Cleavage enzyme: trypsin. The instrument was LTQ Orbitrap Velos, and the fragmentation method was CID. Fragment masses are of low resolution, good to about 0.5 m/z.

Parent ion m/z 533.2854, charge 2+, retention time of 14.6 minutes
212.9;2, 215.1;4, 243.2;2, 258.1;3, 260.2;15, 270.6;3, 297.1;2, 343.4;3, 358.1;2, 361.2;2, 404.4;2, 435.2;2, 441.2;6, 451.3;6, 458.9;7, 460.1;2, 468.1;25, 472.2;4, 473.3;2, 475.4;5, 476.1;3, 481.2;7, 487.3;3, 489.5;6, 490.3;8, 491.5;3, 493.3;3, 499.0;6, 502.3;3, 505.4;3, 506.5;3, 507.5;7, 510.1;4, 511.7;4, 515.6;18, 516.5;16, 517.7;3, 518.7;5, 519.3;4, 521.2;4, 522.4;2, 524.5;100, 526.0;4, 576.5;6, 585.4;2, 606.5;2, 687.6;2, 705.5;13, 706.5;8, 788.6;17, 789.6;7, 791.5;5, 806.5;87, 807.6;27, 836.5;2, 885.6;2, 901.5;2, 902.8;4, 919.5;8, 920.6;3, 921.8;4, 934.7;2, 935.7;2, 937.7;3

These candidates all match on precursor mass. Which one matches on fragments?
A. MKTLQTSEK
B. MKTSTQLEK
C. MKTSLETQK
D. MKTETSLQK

Choice D (MKTETSLQK).

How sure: confident
Fragment ions:
- y(4), 475.4
- y(6), 705.5
- y(7), 806.5
- y(8)(2+), 468.1
- b(2), 260.2
- b(3), 361.2
- b(4), 490.3
- b(7), 791.5
- b(8), 919.5
- b(2)-NH3, 243.2
- b(4)-H2O, 472.2
- b(8)-H2O, 901.5
- parent-H2O(2+), 524.5
- b(4) M+1, 491.5
- y(6) M+1, 706.5
- y(7) M+1, 807.6
- b(8) M+1, 920.6